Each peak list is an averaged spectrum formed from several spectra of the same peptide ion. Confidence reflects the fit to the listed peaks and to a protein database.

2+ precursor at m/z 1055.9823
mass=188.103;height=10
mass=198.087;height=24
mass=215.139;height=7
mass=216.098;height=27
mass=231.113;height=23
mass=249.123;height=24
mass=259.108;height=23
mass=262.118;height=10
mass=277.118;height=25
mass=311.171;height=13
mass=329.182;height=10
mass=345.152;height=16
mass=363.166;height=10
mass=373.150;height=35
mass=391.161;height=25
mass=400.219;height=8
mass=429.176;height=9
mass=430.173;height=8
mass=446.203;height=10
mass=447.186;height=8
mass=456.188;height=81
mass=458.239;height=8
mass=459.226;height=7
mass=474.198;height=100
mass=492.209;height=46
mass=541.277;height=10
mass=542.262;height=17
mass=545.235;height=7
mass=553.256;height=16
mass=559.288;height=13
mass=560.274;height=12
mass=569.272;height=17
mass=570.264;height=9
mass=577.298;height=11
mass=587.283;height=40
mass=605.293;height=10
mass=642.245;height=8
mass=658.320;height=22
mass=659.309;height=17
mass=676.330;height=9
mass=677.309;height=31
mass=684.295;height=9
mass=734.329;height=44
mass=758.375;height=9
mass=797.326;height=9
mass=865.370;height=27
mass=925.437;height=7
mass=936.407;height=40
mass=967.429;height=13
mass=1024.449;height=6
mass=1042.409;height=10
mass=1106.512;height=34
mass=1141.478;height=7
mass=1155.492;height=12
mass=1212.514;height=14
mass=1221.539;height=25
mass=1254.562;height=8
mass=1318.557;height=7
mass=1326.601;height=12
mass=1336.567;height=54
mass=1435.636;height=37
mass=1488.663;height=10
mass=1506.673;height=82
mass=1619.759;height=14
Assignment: EFNTIAVDDGIAMGHGGMLY (very strong)
Calculated monoisotopic mass: 2109.9500 Da; Cleavages seen: 12 of 19; Organism: Escherichia coli
Labelled peaks: 474.20: b4-18 | 1506.67: y15 | 1336.57: y13 | 492.21: b4 | 734.33: y7 | 936.41: y9 | 587.28: b5-18 | 1435.64: y14 | 373.15: b3-18 | 1106.51: y11 | 677.31: y6 | 216.10: int(NT) | 865.37: y8 | 1221.54: y12 | 277.12: b2 | 391.16: b3 | 198.09: int(NT-18) | 249.12: a2 | 259.11: b2-18 | 658.32: b6-18 | 659.31: b6-17 | 1619.76: y16 | 311.17: int(NTI-18) | 577.30: a5 | 363.17: a3 | 605.29: b5 | 1488.66: y15-18 | 262.12: int(FN) | 329.18: int(NTI) | 188.10: int(NT-28) | 676.33: b6 | 758.38: b7-17 | 400.22: int(NTIA) | 1318.56: y13-18 | 215.14: int(TI)

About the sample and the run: Organism of origin: Escherichia coli. Dissociation method: HCD.